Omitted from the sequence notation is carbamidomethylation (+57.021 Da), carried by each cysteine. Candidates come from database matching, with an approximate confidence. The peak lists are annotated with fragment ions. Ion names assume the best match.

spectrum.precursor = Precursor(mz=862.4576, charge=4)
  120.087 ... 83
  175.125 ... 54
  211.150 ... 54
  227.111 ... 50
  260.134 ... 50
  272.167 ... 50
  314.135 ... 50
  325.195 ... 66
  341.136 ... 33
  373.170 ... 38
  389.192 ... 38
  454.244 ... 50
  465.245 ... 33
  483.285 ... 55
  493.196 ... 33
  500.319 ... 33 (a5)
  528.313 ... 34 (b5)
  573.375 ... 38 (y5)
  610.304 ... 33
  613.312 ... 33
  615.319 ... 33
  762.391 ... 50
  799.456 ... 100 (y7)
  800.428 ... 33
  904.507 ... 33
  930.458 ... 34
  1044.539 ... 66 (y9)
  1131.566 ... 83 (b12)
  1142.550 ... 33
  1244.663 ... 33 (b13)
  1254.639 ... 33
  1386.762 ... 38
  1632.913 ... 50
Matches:
#1 FPLGISFPAGSGLVAFAAVTGTMPLNMPESVLVR (low, 60%)

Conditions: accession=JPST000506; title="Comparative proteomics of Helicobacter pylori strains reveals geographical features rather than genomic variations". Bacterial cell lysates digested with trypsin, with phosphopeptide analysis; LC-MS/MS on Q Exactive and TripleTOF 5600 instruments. The digestion used trypsin.